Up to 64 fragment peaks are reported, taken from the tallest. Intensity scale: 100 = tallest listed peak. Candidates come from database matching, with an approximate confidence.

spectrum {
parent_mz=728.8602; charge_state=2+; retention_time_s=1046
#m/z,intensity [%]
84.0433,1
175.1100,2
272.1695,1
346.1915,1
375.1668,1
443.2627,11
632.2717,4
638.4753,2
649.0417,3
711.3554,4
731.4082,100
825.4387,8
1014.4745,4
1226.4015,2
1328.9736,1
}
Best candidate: VQM[+15.9949]EQPDAVPAQK
Reliability: fairly high, 90%
Modified residues: oxidation on M3 | Formula: C61H101N17O22S | Calculated mass: 1455.7028 Da | Mass error: +2.1 ppm | Matched intensity: 23% | Bonds covered: 3 of 12 | Protein match: Tetratricopeptide repeat protein 21B (TTC21B, Q7Z4L5) | Protein positions: 868-880 | Species: Homo sapiens
Peak annotations:
immonium E-18	84.0433
b3	375.1668
y4	443.2627
b5	632.2717
y7-17	711.3554
y8	825.4387
b9	1014.4745

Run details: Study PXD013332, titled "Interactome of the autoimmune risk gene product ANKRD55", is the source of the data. Taxon: Homo sapiens. FLAG immunoprecipitation; SDS-PAGE with SYPRO Ruby staining; whole lanes cut into gel pieces; in-gel trypsin digestion; nanoAcquity UPLC with BEH130 C18 column, 60 min gradient; LTQ Orbitrap XL DDA with CID top 6; some samples TiO2 phosphopeptide enrichment. Conditions of this sample: strain: HEK293; material: cells; genotype: overexpression of FLAG-ANKRD55 isoform 001; extract: total protein extract, FLAG immunoprecipitate; method: nanoLC-MS/MS, LTQ Orbitrap XL, DDA CID. The protease used was trypsin. How were the ions fragmented? By CID.